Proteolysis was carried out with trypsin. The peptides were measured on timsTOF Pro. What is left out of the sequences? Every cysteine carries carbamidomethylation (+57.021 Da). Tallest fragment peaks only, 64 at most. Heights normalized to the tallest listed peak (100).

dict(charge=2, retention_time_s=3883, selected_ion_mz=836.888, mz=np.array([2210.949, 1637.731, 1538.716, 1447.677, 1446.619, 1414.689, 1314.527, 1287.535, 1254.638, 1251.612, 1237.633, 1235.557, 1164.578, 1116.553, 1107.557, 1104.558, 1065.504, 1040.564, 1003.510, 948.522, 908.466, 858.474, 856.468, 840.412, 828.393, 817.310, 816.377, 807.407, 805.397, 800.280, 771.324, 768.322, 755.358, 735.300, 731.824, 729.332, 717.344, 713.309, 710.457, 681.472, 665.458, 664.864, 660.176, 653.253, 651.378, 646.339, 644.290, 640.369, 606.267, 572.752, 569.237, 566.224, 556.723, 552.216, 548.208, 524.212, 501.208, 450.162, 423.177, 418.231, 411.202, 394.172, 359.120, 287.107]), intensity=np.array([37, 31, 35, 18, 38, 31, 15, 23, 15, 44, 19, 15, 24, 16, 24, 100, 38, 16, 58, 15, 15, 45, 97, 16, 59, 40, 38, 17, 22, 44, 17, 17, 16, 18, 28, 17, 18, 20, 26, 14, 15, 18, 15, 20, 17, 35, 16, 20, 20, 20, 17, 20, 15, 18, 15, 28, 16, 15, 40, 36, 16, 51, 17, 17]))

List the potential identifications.
SGNYFTM(ox)PLDIEAAK
Confidence in the match: almost certain

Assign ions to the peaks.
418.231 (y4+), 552.216 (b5-NH3+), 569.237 (b5+), 646.339 (y6+), 653.253 (b6-NH3+), 800.280 (b7-NH3+), 817.310 (b7+), 828.393 (precursor-NH3++), 856.468 (y8+), 1003.510 (y9+), 1040.564 (y10-CH4SO+), 1104.558 (y10+), 1251.612 (y11+), 1414.689 (y12+)

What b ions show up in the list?
b5 and b7.

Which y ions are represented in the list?
y4, y6, y8, y9, y10, y11 and y12.

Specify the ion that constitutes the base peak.
m/z 1104.558: y10+, the last 10 residues (TMPLDIEAAK), charge 1+.

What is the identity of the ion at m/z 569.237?
What appears at m/z 569.237 is b5+, namely the first 5 residues (SGNYF), charge 1+.